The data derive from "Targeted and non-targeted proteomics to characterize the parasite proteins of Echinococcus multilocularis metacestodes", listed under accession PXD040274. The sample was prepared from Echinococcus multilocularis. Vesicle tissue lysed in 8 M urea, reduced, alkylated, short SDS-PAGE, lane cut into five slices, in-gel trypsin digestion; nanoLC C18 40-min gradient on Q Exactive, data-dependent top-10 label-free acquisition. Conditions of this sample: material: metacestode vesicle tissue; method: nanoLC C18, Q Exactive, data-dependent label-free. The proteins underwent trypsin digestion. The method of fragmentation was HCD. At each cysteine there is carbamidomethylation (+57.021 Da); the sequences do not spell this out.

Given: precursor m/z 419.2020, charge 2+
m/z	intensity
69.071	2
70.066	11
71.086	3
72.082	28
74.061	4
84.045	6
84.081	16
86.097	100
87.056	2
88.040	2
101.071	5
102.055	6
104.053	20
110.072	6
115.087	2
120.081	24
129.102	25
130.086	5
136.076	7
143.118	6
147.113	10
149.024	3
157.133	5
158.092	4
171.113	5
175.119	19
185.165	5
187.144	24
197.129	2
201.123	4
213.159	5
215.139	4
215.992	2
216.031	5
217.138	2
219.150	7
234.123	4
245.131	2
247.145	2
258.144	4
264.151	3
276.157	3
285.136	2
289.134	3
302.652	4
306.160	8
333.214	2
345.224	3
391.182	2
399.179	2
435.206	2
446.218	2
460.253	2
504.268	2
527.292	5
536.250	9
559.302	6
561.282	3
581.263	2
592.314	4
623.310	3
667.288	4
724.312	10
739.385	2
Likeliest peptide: LGMTEMR
Confidence: 0.99
Modifications: none
Chemical formula: C33H60N10O11S2
Calculated monoisotopic mass: 836.3884 Da
Matched intensity: 42%
Organism: Echinococcus multilocularis
Order taken from the database: none
Assignments:
74.061: immonium T
84.045: immonium E-H2O
86.097: immonium L/I
102.055: immonium E
104.053: immonium M
143.118: a2
158.092: y1-NH3
171.113: b2
175.119: y1
289.134: y2-NH3
306.160: y2
435.206: y3
536.250: y4
667.288: y5
724.312: y6